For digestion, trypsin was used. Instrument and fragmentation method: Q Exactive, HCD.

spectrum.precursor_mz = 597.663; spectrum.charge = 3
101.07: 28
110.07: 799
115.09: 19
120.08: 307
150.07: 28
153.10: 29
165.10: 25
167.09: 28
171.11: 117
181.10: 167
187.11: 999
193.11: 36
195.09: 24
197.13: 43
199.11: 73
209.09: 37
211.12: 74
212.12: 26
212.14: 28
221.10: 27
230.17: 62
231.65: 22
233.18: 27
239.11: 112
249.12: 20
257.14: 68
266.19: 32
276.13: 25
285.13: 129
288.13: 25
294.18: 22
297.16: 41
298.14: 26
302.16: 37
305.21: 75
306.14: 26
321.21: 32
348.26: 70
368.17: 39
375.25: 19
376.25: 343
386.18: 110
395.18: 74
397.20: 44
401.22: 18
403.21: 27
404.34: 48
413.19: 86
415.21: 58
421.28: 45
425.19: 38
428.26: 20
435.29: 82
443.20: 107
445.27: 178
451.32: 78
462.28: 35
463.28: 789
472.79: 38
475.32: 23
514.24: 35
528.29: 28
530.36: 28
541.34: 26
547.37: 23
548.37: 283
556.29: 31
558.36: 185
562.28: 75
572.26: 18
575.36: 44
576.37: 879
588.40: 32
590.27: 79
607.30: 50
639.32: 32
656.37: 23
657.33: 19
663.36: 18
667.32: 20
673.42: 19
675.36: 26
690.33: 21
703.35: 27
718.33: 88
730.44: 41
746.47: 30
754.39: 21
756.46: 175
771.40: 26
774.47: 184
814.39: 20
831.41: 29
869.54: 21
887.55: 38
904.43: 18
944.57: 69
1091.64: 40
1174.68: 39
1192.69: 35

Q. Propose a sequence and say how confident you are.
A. [+304.2071]-ASLPTLGFTHFQPA
Estimated probability: 0.99

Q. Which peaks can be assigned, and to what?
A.
y2: 187.11
b3: 576.37
immonium H: 110.07
b2: 463.28
b1: 376.25
immonium F: 120.08
a3: 548.37
b3-H2O: 558.36
b5: 774.47
b2-H2O: 445.27
b5-H2O: 756.46
int(PT-H2O): 181.10
int(HF): 285.13
int(LG): 171.11
int(TH): 239.11
int(FTH): 386.18
int(GFTH): 443.20
int(HFQ): 413.19
a2: 435.29
intact tag: 305.21
int(TH-CO): 211.12
int(PT): 199.11
a1: 348.26
b7: 944.57
int(HF-CO): 257.14
y3-H2O: 297.16
b8: 1091.64
int(FTH-H2O): 368.17
b9-H2O: 1174.68
b6: 887.55
b9: 1192.69
int(THFQ): 514.24
a5: 746.47
immonium Q: 101.07
int(TH-H2O): 221.10
y3-NH3: 298.14
int(GFT): 306.14
int(GFT-H2O): 288.13
int(FQ): 276.13
b10-H2O^2: 656.37
b6-H2O: 869.54
int(FT): 249.12
b4: 673.42
y8: 904.43

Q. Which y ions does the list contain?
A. y2 and y8.